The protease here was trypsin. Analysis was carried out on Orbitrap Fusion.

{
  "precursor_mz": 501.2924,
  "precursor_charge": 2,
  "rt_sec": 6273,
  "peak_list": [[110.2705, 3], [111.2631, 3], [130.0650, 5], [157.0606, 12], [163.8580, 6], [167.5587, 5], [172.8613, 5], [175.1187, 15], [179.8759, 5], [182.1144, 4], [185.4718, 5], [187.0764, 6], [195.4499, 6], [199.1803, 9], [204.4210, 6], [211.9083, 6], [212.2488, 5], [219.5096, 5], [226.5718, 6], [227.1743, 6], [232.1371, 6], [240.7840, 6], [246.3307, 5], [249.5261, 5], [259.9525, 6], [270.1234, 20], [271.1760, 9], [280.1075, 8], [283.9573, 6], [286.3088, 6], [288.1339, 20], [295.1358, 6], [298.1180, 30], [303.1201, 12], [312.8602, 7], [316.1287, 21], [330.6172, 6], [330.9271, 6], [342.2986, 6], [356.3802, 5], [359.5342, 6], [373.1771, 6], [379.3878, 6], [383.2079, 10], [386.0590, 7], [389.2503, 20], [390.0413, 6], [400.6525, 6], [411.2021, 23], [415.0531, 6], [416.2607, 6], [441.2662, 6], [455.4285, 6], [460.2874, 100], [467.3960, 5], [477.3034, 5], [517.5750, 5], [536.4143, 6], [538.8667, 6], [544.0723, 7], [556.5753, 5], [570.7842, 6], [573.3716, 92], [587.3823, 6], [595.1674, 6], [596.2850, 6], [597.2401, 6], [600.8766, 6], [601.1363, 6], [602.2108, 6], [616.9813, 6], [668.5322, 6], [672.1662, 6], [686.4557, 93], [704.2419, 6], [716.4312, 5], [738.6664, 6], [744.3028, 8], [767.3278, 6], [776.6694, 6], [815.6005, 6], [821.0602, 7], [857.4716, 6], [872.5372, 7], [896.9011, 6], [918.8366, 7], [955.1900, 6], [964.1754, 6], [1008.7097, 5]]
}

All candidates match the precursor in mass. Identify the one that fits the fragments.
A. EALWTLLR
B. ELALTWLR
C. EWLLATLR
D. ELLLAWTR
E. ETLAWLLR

Choice C, EWLLATLR. Tally of matched b and y ions: 2 for A, 2 for B, 7 for C, 2 for D and 2 for E.

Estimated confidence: very strong, 99%
Assignments: 175.1187 y1; 199.1803 int. LL-CO; 227.1743 int. LL; 271.1760 y2-NH3; 288.1339 a2; 298.1180 b2-H2O; 316.1287 b2; 389.2503 y3; 411.2021 b3-H2O; 460.2874 y4; 573.3716 y5; 686.4557 y6; 872.5372 y7